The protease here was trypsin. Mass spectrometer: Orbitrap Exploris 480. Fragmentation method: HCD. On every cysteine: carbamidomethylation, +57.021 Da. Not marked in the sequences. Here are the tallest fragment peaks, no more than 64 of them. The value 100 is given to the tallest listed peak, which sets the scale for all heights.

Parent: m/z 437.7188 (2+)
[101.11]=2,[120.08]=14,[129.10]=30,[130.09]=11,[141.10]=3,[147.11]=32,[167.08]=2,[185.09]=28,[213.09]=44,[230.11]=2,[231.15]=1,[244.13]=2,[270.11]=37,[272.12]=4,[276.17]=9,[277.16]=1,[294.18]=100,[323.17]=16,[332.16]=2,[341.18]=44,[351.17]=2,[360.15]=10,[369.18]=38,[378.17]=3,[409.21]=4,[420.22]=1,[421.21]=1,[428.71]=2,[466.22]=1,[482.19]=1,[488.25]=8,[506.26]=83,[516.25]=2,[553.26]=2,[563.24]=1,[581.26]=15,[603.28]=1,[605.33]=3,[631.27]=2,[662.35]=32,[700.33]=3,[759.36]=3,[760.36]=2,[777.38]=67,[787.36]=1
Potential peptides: {"PDGVPDFK": 0.99}
Modified residues: none; Theoretical neutral mass: 873.4232 Da; Mass error: -0.2 ppm; Backbone bonds with an ion: 7 of 7; Cleavage: one end was not made by the enzyme; Stretches of unproven order: none
Ion assignments:
101.11	imm. K
120.08	imm. F
129.10	y1-H2O
130.09	y1-NH3
147.11	y1
185.09	a2
213.09	b2
270.11	b3
272.12	internal-DGV
276.17	y2-H2O
277.16	y2-NH3
294.18	y2
341.18	a4
351.17	b4-H2O
360.15	internal-PDF
369.18	b4
409.21	y3
428.71	precursor-H2O++
488.25	y4-H2O
506.26	y4
553.26	a6
563.24	b6-H2O
581.26	b6
605.33	y5
662.35	y6
759.36	y7-H2O
760.36	y7-NH3
777.38	y7